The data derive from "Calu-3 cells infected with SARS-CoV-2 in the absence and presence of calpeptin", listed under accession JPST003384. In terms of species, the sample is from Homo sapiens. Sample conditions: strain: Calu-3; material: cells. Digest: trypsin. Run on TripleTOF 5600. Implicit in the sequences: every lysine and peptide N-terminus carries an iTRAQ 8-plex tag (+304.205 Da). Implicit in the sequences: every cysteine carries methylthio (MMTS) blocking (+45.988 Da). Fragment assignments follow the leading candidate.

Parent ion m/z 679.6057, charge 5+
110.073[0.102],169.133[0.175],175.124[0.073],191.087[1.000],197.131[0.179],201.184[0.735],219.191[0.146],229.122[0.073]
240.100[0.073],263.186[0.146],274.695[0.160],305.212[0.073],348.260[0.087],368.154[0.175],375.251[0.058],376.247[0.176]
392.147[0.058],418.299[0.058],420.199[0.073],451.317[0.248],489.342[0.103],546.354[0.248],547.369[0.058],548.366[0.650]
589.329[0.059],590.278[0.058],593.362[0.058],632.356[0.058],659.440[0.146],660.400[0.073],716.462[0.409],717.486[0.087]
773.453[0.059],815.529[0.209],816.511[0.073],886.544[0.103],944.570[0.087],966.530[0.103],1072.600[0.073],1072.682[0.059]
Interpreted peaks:
| m/z | ion |
|---|---|
| 548.366 | y2 |
| 716.462 | b5 |
| 546.354 | b3 |
| 451.317 | y1 |
| 815.529 | b6 |
| 376.247 | b1 |
| 659.440 | b4 |
| 110.073 | H immonium |
| 348.260 | a1 |
| 944.570 | b7 |
| 305.212 | cleaved tag |
| 392.147 | FED internal |
Likeliest peptide: ALGLGVEQLPVVFEDVVLHQATILPK (0.90)
PTMs: only the fixed ones; Molecular formula: C144[13C]14H261N37[15N]2O42; Error: +0.7 ppm; Matched intensity: 38%; Backbone bonds with an ion: 8 of 25; Precursor neutral mass: 3392.992 Da